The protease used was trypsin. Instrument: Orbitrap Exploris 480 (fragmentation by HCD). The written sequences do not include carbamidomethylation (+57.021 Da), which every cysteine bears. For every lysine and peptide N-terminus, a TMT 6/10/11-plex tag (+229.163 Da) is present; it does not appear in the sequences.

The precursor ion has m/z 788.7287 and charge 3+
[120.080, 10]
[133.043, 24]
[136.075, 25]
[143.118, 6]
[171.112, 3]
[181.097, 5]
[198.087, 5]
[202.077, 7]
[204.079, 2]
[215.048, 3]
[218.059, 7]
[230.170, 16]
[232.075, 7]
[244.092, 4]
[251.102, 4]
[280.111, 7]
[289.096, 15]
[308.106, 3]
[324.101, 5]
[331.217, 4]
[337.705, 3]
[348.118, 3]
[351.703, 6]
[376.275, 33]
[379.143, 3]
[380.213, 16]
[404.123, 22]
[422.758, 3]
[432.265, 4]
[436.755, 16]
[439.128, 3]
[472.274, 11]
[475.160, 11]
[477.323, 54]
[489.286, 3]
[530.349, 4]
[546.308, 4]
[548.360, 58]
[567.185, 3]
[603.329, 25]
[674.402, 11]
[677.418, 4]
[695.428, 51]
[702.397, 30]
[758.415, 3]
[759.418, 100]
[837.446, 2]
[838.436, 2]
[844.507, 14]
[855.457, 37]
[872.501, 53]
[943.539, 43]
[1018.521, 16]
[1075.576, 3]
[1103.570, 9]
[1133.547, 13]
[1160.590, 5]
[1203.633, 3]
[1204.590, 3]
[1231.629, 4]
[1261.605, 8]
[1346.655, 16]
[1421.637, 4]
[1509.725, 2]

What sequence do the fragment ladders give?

Since the precursor at m/z 788.7287 has charge 3+, its neutral mass is 2363.164 Da.

Take water plus a proton (19.018) as the start and read the y series from the C-terminus:
y1 376.275: +357.257 = K(+229.16)
y2 477.323: +101.048 = T
y3 548.360: +71.037 = A
y4 695.428: +147.068 = F
y5 855.457: +160.029 = C(+57.02)
y6 1018.521: +163.064 = Y
y7 1133.547: +115.026 = D
y8 1204.590: +71.043 = A
y9 1261.605: +57.015 = G
y10 1421.637: +160.032 = C(+57.02)
How far from the last y ion to MH+? 942.53 = a stretch of undetermined residues

The b series goes from the N-terminus, and its starting value is a proton (1.007):
b1 331.217: +330.210 = T with the terminal +229.16
b2 432.265: +101.048 = T
b3 489.286: +57.021 = G
b4 546.308: +57.022 = G
b5 603.329: +57.021 = G
b6 702.397: +99.068 = V
b7 759.418: +57.021 = G
b8 872.501: +113.083 = L/I
b9 943.539: +71.038 = A
b10 1103.570: +160.031 = C(+57.02)
b11 1160.590: +57.020 = G
b12 1231.629: +71.039 = A
b13 1346.655: +115.026 = D
b14 1509.725: +163.070 = Y

Answer: the peptide is TTGGGVGIACGADYCFATK, with calculated mass 2363.166 Da. Note that the steps do not separate L from I.

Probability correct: 0.99
Explained peaks:
y1 376.275
y2 477.323
y3 548.360
y4 695.428
y5 855.457
y6 1018.521
y7 1133.547
y8 1204.590
y9 1261.605
y10 1421.637
b1 331.217
b2 432.265
b3 489.286
b4 546.308
b5 603.329
b6 702.397
b7 759.418
b8 872.501
b9 943.539
b10 1103.570
b11 1160.590
b12 1231.629
b13 1346.655
b14 1509.725
y3-H2O 530.349
y4-H2O 677.418
y5-H2O 837.446
y5-NH3 838.436
a6 674.402
a8 844.507
a10 1075.576
a12 1203.633
internal GI-CO 143.118
internal GI 171.112
internal AC-CO 204.079
internal CG 218.059
internal AC 232.075
internal GAD 244.092
internal CF-CO 280.111
internal ACG 289.096
internal CF 308.106
internal YC 324.101
internal CFA 379.143
internal CGAD 404.123
internal DYC 439.128
imm F 120.080
imm C(cam) 133.043
imm Y 136.075
cleaved tag 230.170